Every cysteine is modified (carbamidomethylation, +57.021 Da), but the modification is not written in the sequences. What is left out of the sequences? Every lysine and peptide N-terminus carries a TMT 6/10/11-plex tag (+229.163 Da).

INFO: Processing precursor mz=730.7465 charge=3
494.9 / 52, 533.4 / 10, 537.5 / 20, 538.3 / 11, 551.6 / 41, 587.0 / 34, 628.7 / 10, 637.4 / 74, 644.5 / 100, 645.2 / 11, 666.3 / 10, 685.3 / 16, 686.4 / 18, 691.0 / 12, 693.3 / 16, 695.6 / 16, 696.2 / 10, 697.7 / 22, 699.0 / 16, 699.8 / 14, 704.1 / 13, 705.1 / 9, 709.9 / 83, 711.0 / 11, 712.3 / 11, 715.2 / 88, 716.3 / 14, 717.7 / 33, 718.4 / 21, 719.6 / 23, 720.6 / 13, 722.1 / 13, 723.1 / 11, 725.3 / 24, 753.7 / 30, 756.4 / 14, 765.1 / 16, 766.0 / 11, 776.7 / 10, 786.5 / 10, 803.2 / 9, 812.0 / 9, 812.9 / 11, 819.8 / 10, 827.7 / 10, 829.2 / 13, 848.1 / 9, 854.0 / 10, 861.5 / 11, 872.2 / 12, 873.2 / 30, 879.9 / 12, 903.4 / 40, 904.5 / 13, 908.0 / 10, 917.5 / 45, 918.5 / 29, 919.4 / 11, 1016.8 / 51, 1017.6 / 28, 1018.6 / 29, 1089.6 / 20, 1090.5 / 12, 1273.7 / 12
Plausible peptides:
  KISSNLADFAFSLYR, high, 99%
Formula: C96[13C]8H162N22[15N]2O27
Calculated mass: 2189.2250 Da
Precursor mass error: -3.4 ppm
Share of listed intensity explained: 31%
Bonds covered: 6 of 14
Observed mass: 2189.218 Da
Residues whose order the peaks leave open: K1-N5, F11-R15
Fragment matches:
685.3 y5
756.4 y6
903.4 y7
1018.6 y8
1089.6 y9
494.9 b5²⁺
551.6 b6²⁺
587.0 b7²⁺
644.5 b8²⁺
717.7 b9²⁺
753.7 b10²⁺
904.5 y7+i
1090.5 y9+i

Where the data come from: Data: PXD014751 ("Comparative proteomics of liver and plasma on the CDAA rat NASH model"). The sample is from Rattus norvegicus. Conditions of this sample: strain: Han Wistar (RjHan:WI); time: 12 weeks on diet; diet: CDAA and CSAA animals mixed in one TMT plex. Cleavage enzyme: trypsin. Data were collected with CID fragmentation on Orbitrap Fusion Lumos. Fragment tolerance: 0.5 m/z.